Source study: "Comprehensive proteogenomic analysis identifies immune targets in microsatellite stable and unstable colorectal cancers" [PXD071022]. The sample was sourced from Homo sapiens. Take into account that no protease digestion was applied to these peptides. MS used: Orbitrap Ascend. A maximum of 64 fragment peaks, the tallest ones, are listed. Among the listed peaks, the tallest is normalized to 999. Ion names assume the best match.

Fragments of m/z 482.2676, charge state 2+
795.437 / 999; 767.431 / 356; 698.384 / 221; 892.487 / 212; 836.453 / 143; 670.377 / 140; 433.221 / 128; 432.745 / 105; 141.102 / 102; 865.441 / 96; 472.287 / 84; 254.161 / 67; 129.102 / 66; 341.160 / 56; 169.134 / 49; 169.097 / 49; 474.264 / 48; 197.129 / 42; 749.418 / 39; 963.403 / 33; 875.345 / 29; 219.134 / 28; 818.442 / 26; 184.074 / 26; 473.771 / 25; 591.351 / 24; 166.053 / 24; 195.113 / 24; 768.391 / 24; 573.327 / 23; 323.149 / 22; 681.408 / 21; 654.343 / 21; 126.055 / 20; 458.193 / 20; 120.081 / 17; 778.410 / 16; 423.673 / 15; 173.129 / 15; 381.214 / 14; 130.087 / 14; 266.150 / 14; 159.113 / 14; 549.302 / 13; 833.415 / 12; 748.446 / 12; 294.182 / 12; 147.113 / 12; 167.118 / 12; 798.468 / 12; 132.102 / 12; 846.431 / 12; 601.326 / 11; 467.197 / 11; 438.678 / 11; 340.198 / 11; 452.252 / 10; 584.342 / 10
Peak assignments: 132.102 [y1]; 141.102 [a2]; 167.118 [PP-CO internal]; 169.097 [b2]; 195.113 [PP internal]; 219.134 [y2]; 254.161 [PR internal]; 266.150 [b3]; 472.287 [y4]; 601.326 [y5]; 698.384 [y6]; 778.410 [y7-NH3]; 795.437 [y7]; 892.487 [y8]
Plausible peptides:
  APPPEPRSL (near certain, 99%)
Mods: none
Formula: C43H70N12O13
Calculated mass: 962.5185 Da
Cleavages seen: 7 of 8
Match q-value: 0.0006
Source protein: ATPase family AAA domain-containing protein 2 (ATAD2, Q6PL18)
Species: Homo sapiens